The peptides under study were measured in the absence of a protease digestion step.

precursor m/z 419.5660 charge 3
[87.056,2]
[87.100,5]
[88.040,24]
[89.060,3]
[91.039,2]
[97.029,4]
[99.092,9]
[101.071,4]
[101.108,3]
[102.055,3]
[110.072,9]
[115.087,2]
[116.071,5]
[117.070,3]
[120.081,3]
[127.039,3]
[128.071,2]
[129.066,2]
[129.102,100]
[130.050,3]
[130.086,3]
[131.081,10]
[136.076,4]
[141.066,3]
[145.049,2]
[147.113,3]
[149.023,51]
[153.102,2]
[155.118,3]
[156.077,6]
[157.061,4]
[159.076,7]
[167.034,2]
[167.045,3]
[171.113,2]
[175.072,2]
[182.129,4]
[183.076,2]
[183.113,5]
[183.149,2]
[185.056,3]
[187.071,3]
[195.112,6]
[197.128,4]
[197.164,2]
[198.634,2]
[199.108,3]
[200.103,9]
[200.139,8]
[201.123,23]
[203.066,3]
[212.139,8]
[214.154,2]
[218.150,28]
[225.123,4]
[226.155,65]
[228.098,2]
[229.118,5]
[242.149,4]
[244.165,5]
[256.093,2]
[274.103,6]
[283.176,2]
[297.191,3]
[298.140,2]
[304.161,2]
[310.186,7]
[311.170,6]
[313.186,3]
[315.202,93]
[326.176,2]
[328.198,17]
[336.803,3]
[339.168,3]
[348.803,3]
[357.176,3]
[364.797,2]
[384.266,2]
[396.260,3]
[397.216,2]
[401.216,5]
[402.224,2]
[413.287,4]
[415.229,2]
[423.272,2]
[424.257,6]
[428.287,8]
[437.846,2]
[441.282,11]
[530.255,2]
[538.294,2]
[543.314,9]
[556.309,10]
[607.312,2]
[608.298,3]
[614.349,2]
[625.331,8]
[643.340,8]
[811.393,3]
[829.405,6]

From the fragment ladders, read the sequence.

The 3+ precursor ion, m/z 419.5660, has neutral mass 1255.676 Da.

y series | from C-terminus | start H2O + H+ (19.018):
y2 218.150: +199.132 = a gap consistent with A + K
y3 315.202: +97.052 = P
y4 428.287: +113.085 = L/I
y5 543.314: +115.027 = D
y6 614.349: +71.035 = A
Beyond the last y ion, up to the whole peptide (MH+): 642.33 = a stretch of undetermined residues

Start at 1.007 (a proton) and follow the b series from the N-terminus:
b2 200.139: +199.132 = a gap consistent with A + K
b3 328.198: +128.059 = Q
b4 441.282: +113.084 = L/I
b5 556.309: +115.027 = D
b6 643.340: +87.031 = S
b 829.405: +186.065 = a gap consistent with W, or A + D, or E + G

Together the steps give <gap 199.132>QLDSADLP<gap 199.132>, with each open stretch written as its mass. Leu and Ile weigh the same, so both are written L.

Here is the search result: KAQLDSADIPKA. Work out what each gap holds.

199.132 = KA (calculated 199.132)
199.132 = KA (calculated 199.132)
Whole peptide: calculated 1255.677 Da, measured 1255.676.

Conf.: very high
Explained peaks:
88.04  imm. D
101.07  imm. Q
101.11  a1+
182.13  b2-H2O+
183.11  b2-NH3+
200.14  b2+
201.12  y2-NH3+
212.14  b4-H2O++
218.15  y2+
256.09  int. DSA-H2O
274.10  int. DSA
297.19  y3-H2O+
310.19  b3-H2O+
311.17  b3-NH3+
313.19  int. AQL
315.20  y3+
328.20  b3+
357.18  int. QLD
413.29  a4+
423.27  b4-H2O+
424.26  b4-NH3+
428.29  y4+
441.28  b4+
538.29  b5-H2O+
543.31  y5+
556.31  b5+
614.35  y6+
625.33  b6-H2O+
643.34  b6+
811.39  b8-H2O+
829.41  b8+